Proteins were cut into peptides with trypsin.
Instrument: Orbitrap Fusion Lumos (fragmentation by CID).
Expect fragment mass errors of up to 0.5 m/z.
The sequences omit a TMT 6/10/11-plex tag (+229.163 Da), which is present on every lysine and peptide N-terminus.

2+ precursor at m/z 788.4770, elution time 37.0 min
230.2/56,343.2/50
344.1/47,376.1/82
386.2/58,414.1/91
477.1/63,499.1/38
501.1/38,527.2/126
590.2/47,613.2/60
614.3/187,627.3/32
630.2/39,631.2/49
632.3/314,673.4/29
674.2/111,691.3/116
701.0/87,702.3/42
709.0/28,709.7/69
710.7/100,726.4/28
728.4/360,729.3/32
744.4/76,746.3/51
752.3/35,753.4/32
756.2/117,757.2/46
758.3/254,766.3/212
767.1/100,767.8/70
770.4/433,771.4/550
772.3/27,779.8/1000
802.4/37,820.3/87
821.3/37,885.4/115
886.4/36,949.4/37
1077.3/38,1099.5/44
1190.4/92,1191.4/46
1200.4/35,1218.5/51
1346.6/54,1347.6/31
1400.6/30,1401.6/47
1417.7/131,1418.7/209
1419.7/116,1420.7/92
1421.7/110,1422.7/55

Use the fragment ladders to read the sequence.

The 2+ precursor at m/z 788.4770 corresponds to a neutral mass of 1574.939 Da.

y ladder from the C-terminus, baseline water + proton = 19.018:
y1 376.1: +357.1 = K(+229.16)
y2 477.1: +101.0 = T
y3 590.2: +113.1 = L/I
y4 691.3: +101.1 = T
y5 820.3: +129.0 = E
y6 949.4: +129.1 = E
y7 1077.3: +127.9 = Q
y8 1190.4: +113.1 = L/I
Last y ion to whole peptide (MH+): 385.5 = R with the terminal +229.16

With a proton (1.007) as the starting point, the b ladder from the N-terminus reads:
b1 386.2: +385.2 = R with the terminal +229.16
b2 499.1: +112.9 = L/I
b3 627.3: +128.2 = Q
b4 756.2: +128.9 = E
b5 885.4: +129.2 = E
b7 1099.5: +214.1 = a gap, perhaps D + V, or L/I + T
Remaining mass between the last b ion and MH+ - H2O: 458.4 = a gap, perhaps K(+229.16) + T

Matched to RLQEETLTK, 1574.940 Da calc. The masses do not tell L from I, so that choice is not read from the ladders.

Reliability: secure
Annotated peaks: 376.1 y1+; 386.2 b1+; 477.1 y2+; 499.1 b2+; 590.2 y3+; 627.3 b3+; 673.4 y4-H2O+; 674.2 y4-NH3+; 691.3 y4+; 728.4 a4+; 756.2 b4+; 757.2 b4+ isotope; 779.8 p-H2O++; 802.4 y5-H2O+; 820.3 y5+; 821.3 y5+ isotope; 885.4 b5+; 886.4 b5+ isotope; 949.4 y6+; 1077.3 y7+; 1099.5 b7+; 1190.4 y8+; 1191.4 y8+ isotope